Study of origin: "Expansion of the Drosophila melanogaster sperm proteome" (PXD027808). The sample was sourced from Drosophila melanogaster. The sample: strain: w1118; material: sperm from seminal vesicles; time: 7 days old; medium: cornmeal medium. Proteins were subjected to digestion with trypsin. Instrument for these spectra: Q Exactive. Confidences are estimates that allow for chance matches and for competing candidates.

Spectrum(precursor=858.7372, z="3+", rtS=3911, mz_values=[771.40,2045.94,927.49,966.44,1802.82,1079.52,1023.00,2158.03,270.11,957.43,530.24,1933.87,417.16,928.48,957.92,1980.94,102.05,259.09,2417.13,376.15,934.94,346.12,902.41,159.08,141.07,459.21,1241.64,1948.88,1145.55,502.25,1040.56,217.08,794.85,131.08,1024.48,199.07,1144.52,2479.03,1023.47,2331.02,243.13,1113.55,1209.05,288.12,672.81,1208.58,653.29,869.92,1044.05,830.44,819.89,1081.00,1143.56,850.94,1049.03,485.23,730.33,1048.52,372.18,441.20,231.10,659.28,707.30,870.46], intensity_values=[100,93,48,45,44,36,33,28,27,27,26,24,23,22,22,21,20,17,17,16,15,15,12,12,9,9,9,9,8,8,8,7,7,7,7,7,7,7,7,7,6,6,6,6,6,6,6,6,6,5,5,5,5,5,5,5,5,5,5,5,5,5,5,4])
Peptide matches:
  ASEELIETLEDHQGQLQNM(+15.99)ASSK 99%
Mass error: -0.7 ppm
Backbone bonds with an ion: 11 of 22
Taxon: Drosophila melanogaster
Identified fragments: y17(2+) = 966.44, y16 = 1802.82, y10 = 1079.52, y18(2+) = 1023.00, y19 = 2158.03, b3-H2O = 270.11, y17-H2O(2+) = 957.43, b5 = 530.24, b4 = 417.16, y17-NH3(2+) = 957.92, immonium E = 102.05, internal-SEE = 346.12, b2 = 159.08, b2-H2O = 141.07, internal-SEEL = 459.21, a5 = 502.25, y14(2+) = 794.85, a2 = 131.08, b3 = 288.12, y12(2+) = 672.81, y21(2+) = 1208.58, y6 = 653.29, y8-CH4SO = 830.44, y13(2+) = 730.33, internal-EEL = 372.18